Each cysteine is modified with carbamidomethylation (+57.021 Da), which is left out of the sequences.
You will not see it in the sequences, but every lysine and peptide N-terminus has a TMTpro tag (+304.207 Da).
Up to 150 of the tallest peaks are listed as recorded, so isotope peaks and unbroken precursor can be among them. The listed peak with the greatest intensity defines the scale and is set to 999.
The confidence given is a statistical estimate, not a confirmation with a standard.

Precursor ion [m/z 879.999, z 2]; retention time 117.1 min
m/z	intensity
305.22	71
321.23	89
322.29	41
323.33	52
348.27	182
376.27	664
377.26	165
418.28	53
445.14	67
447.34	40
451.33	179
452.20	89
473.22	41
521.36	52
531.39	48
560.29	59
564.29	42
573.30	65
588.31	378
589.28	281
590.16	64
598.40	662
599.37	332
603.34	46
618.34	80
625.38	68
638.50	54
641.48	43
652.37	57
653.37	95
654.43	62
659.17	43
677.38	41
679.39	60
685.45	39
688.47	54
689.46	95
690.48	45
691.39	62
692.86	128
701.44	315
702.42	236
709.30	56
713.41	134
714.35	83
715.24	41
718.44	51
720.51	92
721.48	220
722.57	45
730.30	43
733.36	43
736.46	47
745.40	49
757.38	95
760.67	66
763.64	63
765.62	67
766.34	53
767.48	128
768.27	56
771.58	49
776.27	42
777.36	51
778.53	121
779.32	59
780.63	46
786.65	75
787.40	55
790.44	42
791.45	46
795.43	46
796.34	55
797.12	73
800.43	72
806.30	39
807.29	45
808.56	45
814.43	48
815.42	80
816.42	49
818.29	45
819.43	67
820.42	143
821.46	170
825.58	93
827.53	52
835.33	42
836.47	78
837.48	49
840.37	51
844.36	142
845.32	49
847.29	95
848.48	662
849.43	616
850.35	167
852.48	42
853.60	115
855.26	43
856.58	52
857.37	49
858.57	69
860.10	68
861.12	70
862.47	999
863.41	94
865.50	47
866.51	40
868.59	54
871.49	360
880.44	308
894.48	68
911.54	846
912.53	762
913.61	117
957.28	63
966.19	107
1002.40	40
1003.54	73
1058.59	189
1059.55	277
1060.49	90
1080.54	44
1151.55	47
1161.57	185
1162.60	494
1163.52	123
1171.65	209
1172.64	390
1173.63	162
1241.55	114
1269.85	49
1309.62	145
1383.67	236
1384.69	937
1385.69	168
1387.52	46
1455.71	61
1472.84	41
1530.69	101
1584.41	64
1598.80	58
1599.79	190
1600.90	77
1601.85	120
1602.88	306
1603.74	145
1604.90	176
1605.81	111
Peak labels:
a1: 348.27
b1: 376.27
b1 isotope: 377.26
y1: 451.33
b2: 473.22
a3: 560.29
b3: 588.31
y2: 598.40
y2 isotope: 599.37
y9++: 692.86
b4: 701.44
y3: 713.41
y4: 814.43
b5: 848.48
y5-NH3: 894.48
y5: 911.54
y6: 1058.59
b8: 1161.57
y7: 1171.65
y9: 1383.67
Leading candidate: APDLFPTDFK (confidence 0.99)
Mods: only the fixed ones | Elemental formula: C71[13C]14H129N13[15N]4O22 | Backbone bonds with an ion: 9 of 9 | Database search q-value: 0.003 | Protein match: Transcription initiation factor IIB (GTF2B, Q00403) | Residues: 296-305 | Measured neutral mass: 1757.983 Da | Residues whose order the peaks leave open: none

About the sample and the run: Sampled organism(s): Homo sapiens. The sample: strain: HEK293; material: streptavidin pulldown of cell lysate; extract: biotinylated proteins (BASU proximity labelling, streptavidin enrichment); mixed conditions: ZIKV sfRNA-BoxB or control RNA motif, Zika virus or mock infection. Digestion was done with trypsin. Spectra were acquired by CID fragmentation; the instrument was Q Exactive HF. Low-resolution MS/MS; allow 0.5 m/z on fragment masses.